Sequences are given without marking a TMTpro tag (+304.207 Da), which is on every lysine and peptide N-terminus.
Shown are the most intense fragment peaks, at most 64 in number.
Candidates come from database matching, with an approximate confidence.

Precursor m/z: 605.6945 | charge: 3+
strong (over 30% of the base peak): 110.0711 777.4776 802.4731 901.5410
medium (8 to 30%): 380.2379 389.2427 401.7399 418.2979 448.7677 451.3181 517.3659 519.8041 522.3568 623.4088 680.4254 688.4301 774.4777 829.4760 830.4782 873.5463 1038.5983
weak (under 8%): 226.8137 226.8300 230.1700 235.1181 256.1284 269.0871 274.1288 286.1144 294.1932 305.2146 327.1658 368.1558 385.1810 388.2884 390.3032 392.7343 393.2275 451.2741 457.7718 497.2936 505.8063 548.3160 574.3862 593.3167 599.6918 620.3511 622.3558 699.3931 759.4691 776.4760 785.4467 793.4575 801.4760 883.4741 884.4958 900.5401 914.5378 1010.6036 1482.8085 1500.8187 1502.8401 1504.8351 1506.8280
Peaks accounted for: 110.0711 imm(H); 235.1181 internal HP; 256.1284 internal PGT; 286.1144 internal GNN; 305.2146 intact tag; 327.1658 internal PGTA; 380.2379 y5-H2O++; 385.1810 internal VGNN; 389.2427 y5++; 390.3032 a1; 418.2979 b1; 448.7677 y6-H2O++; 451.3181 y1; 457.7718 y6++; 517.3659 b2; 519.8041 b7++; 522.3568 y2; 574.3862 b3; 599.6918 prec-H2O+++; 623.4088 y3; 680.4254 y4; 688.4301 b4; 699.3931 y11++; 759.4691 y5-H2O; 774.4777 a5; 777.4776 y5; 785.4467 b5-NH3; 802.4731 b5; 873.5463 a6; 901.5410 b6; 914.5378 y6; 1010.6036 a7; 1038.5983 b7
Peptide call: IVGNNVHPGTAK
Estimated confidence: 99%
Next best: nothing close
Theoretical neutral mass: 1814.0660 Da; Matched intensity: 81%; Backbone bonds with an ion: 11 of 11; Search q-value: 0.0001; Neutral mass: 1814.062 Da; Order not fixed by the main ion series: none

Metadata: enzyme=trypsin. What were the spectra measured on? Orbitrap Fusion Lumos.